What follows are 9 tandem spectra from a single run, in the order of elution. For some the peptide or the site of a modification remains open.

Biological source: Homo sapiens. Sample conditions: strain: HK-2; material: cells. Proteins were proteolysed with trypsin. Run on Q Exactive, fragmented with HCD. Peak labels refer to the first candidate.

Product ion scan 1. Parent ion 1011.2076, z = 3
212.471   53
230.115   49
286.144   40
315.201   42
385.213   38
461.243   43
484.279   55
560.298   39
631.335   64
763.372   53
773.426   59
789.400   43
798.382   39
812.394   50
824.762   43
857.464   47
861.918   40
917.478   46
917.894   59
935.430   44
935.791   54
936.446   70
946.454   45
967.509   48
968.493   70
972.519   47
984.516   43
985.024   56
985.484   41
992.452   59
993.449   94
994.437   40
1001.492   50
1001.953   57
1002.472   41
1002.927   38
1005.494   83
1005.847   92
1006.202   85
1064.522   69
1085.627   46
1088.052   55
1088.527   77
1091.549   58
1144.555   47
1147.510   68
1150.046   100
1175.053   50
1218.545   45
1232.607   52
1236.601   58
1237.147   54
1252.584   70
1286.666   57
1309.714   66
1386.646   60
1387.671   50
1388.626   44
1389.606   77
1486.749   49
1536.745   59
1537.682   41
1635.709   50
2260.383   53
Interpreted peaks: 461.24 = y4; 560.30 = y5 +V; 631.34 = y6 +A; 972.52 = y9 +DIL; 1085.63 = y10 +L; 1309.71 = y12 +SH; 773.43 = y14 2+ +HV; 984.52 = y18 2+; 968.49 = y26 3+; 1064.52 = b9; 1486.75 = b13; 812.39 = b14 2+ +H; 861.92 = b15 2+ +V; 1088.05 = b19 2+; 1144.56 = b20 2+ +I; 985.02 = y18 2+ 13C
Top hit: KVVEINHEDLGHDHVSHLDILAVQEGK
Reliability: 90%
Alternative assignments: none found
Calculated mass: 3030.5523 Da

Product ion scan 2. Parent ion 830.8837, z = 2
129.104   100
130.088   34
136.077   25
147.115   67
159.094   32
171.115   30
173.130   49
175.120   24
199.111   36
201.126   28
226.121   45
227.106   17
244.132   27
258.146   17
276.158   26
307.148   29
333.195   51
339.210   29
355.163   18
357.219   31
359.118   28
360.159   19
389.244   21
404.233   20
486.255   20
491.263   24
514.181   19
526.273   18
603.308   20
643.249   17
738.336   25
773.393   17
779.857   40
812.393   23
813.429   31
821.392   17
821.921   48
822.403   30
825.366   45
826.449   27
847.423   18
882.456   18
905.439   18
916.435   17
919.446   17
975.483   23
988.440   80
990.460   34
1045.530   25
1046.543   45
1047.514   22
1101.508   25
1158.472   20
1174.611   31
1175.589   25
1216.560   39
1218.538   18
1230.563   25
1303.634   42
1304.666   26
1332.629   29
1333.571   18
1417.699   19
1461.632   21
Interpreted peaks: 147.12 = y1 +K; 307.15 = y2 +C[Carbamidomethyl]; 905.44 = y7; 514.18 = b4; 129.10 = y1-H2O; 130.09 = y1-NH3; 773.39 = y6-NH3
Top hit: DTC[Carbamidomethyl]HELDELQLC[Carbamidomethyl]K
Reliability: 90%
Alternative assignments: none found
Calculated mass: 1659.7233 Da
Looks chimeric with: DKLEQAQNELSAWK, 2+, precursor 830.43. Ions: 333.20 = y2; 486.26 = b4; 491.26 = y4; 975.48 = y8; 1303.63 = y11

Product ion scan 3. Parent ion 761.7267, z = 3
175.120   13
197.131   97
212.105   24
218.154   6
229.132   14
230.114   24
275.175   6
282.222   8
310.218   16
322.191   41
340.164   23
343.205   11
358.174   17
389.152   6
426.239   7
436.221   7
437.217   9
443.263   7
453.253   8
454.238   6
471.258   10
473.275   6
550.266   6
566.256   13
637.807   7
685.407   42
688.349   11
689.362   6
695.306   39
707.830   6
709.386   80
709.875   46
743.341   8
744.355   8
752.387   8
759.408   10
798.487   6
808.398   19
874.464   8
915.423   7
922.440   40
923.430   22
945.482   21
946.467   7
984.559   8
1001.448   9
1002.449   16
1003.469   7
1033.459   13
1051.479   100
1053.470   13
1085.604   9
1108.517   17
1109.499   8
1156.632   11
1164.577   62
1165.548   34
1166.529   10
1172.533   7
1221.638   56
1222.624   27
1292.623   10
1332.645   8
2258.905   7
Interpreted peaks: 175.12 = y1 +R; 685.41 = y6; 343.21 = y6 2+; 798.49 = y7 +I; 984.56 = y9 +DA; 1085.60 = y10 +T; 1156.63 = y11 +A; 212.11 = b4 2+; 707.83 = b13 2+; 743.34 = b14 2+ +A; 1109.50 = b10-H2O
Top hit: HLDGKDENFAATDAIPSNVLR
Reliability: 90%
Alternative assignments: none found
Calculated mass: 2282.1291 Da
Looks chimeric with: AGTQIENIEEDFR, 2+, precursor 761.37. Ions: 230.11 = b3; 322.19 = y2; 358.17 = b4; 437.22 = y3; 471.26 = b5; 695.31 = y5; 922.44 = y7; 1051.48 = y8; 1292.62 = y10

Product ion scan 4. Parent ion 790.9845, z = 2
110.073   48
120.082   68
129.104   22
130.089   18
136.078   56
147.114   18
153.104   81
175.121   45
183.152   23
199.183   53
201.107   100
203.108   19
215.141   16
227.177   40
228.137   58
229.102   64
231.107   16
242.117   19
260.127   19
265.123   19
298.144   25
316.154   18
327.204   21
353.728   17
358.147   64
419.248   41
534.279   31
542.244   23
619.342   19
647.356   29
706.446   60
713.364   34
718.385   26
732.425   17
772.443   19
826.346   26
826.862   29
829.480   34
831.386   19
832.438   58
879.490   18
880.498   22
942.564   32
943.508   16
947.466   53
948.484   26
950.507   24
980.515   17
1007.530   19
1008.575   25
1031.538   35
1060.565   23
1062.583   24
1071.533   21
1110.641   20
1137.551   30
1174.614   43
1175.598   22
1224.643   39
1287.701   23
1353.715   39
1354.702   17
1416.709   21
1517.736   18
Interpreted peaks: 147.11 = y1 +K; 829.48 = y8; 942.56 = y9 +L; 228.14 = b2 +VQ; 327.20 = b3 +V; 129.10 = y1-H2O; 130.09 = y1-NH3
Top hit: VQVAQILGPLSITNK
Reliability: 90%
Alternative assignments: none found
Calculated mass: 1579.9297 Da

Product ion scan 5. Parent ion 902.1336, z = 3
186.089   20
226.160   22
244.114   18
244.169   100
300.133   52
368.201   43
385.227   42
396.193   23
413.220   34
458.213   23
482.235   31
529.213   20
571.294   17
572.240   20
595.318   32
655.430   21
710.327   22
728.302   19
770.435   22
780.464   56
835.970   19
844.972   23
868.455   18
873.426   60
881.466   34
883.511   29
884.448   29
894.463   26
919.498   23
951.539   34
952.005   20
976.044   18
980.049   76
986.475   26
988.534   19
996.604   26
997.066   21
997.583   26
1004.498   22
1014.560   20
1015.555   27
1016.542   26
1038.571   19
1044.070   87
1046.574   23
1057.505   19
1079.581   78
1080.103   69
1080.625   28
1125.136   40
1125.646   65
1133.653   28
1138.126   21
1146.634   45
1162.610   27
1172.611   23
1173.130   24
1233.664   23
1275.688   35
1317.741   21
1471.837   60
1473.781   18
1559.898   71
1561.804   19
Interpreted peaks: 244.17 = y2 +PK; 655.43 = y6; 770.44 = y7 +D; 883.51 = y8 +L; 996.60 = y9 +L; 1133.65 = y10 +H; 1559.90 = y14; 844.97 = y15 2+ +E; 951.54 = y18 2+ +GGV; 980.05 = y19 2+ +G; 1015.56 = y20 2+ +A; 1044.07 = y21 2+ +G; 1079.58 = y22 2+ +A; 1172.61 = y24 2+ +GE; 835.97 = y15-H2O 2+; 728.30 = b9-H2O; 186.09 = internal-GAG
Top hit: GDSTGEAGAGGGVEPSLEHLLDIQGLPK
Reliability: 90%
Alternative assignments: none found
Calculated mass: 2703.3352 Da

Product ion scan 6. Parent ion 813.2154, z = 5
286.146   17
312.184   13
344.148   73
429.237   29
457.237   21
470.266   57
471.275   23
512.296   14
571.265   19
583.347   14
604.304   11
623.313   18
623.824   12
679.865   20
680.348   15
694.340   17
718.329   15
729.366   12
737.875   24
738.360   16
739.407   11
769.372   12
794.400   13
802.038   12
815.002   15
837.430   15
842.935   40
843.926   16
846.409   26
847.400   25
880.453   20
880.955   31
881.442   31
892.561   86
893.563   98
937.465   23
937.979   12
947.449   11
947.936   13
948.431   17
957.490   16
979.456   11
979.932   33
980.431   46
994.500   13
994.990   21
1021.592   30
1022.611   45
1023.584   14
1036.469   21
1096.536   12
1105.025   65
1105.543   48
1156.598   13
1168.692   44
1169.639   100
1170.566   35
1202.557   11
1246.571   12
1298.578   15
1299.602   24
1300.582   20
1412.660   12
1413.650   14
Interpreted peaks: 312.18 = y2 +HR; 512.30 = y4 +TV; 739.41 = y6 +NI; 694.34 = y12 2+; 794.40 = y14 2+ +LS; 842.94 = y15 2+ +P; 1246.57 = y23 2+; 623.31 = b11 2+
Top hit: QVFAENKDEIALVLFGTDGTDNPLSGGDQYQNITVHR
Reliability: 60%
Alternative assignments: none found
Looks chimeric with: LDDIFEPVLIPEPK, 2+, precursor 812.96. Ions: 344.15 = b3; 470.27 = y4; 583.35 = y5; 604.30 = b5; 1021.59 = y9

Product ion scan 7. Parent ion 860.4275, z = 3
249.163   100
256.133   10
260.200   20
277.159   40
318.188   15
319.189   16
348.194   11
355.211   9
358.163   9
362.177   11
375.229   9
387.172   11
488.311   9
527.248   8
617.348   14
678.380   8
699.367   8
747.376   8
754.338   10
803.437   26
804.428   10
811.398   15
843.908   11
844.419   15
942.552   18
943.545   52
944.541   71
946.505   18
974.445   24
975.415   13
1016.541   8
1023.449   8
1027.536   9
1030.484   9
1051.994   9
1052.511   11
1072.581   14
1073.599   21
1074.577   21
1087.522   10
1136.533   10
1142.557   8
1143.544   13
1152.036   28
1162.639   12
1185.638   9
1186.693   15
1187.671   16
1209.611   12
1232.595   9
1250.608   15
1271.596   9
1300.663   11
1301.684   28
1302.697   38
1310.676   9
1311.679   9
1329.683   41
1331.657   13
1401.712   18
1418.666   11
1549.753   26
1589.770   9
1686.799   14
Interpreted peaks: 260.20 = y2 +LK; 375.23 = y3 +D; 488.31 = y4 +L; 617.35 = y5 +E; 803.44 = y6 +W; 1016.54 = y8 +NV; 1232.60 = y10 +SE; 1329.68 = y11 +P; 1549.75 = y13 +GY; 1686.80 = y14 +H; 843.91 = y14 2+; 1051.99 = y17 2+ +WMV; 1152.04 = y19 2+ +AE; 277.16 = b2 +YL; 348.19 = b3 +A; 1030.48 = b8; 1087.52 = b9 +G; 1311.68 = y11-H2O; 1143.54 = y19-NH3 2+; 249.16 = a2; 358.16 = internal-ELD; 527.25 = internal-PSENV
Top hit: YLAEWMVHGYPSENVWELDLK
Reliability: 99%
Alternative assignments: none found
Calculated mass: 2578.2202 Da

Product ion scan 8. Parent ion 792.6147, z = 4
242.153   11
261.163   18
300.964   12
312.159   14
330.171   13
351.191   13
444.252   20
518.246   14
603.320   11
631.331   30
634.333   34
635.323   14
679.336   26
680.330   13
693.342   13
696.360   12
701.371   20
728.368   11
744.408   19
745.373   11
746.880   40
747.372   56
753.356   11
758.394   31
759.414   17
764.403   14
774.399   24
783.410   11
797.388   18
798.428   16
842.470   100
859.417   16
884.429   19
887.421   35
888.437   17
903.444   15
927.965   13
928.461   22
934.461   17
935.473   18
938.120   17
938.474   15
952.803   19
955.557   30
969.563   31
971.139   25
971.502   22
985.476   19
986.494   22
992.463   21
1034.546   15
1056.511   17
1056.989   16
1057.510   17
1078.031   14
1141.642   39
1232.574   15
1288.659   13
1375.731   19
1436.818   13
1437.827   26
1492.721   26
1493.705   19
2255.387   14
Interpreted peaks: 261.16 = y2 +NK; 634.33 = y5 +PFE; 797.39 = y6 +Y; 934.46 = y7 +H; 1492.72 = y12; 746.88 = y12 2+; 884.43 = y15 2+ +GSM; 992.46 = y17 2+ +ES; 330.17 = b3 +ISE; 1056.99 = y18-H2O 2+; 312.16 = b3-H2O
Top hit: ISEVFDC[Carbamidomethyl]WFESGSMPYAQVHYPFENK
Reliability: 60%
Alternative assignments: none found

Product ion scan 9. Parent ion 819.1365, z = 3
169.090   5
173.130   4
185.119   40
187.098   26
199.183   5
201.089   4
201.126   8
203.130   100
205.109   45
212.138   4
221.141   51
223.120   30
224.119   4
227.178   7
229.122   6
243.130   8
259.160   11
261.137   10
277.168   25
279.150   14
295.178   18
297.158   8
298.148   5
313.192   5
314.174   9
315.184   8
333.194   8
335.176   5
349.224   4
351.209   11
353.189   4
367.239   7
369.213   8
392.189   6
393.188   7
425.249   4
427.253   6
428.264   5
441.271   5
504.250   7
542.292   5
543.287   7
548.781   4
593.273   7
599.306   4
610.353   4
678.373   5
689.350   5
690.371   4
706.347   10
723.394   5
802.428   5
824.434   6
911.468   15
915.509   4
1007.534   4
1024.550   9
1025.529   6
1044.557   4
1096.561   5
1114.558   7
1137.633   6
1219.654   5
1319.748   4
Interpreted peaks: 333.19 = y3 +GTR; 723.39 = y6 +NYL; 824.43 = y7 +T; 911.47 = y8 +S; 1024.55 = y9 +L; 1137.63 = y10 +L; 201.09 = b2 +EA; 315.18 = y3-H2O; 428.26 = y4-H2O; 353.19 = y6-H2O 2+; 1007.53 = y9-NH3; 915.51 = b17-NH3 2+
Top hit: EAELSLLLHNVVLLSTNYLGTR
Reliability: 90%
Alternative assignments: none found
Calculated mass: 2454.3482 Da